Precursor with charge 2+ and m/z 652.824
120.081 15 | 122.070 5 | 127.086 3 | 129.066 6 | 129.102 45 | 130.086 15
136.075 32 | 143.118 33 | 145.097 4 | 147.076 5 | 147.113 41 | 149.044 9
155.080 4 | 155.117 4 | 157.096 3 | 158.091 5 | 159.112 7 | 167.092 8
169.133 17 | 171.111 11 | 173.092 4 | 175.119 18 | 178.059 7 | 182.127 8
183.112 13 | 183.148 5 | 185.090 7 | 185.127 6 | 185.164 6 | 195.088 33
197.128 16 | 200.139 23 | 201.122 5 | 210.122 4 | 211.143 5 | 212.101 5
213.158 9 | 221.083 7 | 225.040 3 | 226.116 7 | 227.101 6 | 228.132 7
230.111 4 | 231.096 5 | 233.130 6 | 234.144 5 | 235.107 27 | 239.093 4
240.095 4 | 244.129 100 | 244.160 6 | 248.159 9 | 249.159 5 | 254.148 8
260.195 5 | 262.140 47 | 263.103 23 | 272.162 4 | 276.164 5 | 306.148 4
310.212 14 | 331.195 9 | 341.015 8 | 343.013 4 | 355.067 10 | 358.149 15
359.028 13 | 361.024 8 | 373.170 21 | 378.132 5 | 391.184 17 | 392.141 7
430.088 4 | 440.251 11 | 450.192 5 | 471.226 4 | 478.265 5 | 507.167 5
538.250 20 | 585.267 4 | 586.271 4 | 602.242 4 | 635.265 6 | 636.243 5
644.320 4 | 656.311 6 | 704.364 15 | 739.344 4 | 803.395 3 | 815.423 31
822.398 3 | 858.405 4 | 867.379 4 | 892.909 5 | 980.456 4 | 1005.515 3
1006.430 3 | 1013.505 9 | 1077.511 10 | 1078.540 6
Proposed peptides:
#1 QVPLM[Oxidation]DEIDTK | probable, 90%
Bond coverage: 5 of 10 | Protein's organism: Arabidopsis thaliana | Measured neutral mass: 1303.633 Da | Order taken from the database: Q1-V2, M5-D9
What each peak is: y1-H2O = 129.102, y1-NH3 = 130.086, y1 = 147.113, a2 = 200.139, b2-H2O = 210.122, b2 = 228.132, y2 = 248.159, y7 = 867.379, y8 = 980.456, y9-CH4SO = 1013.505, y9 = 1077.511

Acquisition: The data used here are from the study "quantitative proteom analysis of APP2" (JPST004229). Sample origin: Arabidopsis thaliana. The study examines how Rubisco large subunit (RbcL) in Arabidopsis is processed at its N-terminus by chloroplast aminopeptidases (MetAP1C, AMPP2) and the acetyltransferase GNAT7. It asks how disrupting this pathway affects Rubisco assembly, stimulation and stability. This dataset is a quantitative proteome analysis related to AMPP2. Enzyme used for proteolysis: trypsin. Mass spectrometer Orbitrap Exploris 480, fragmentation HCD.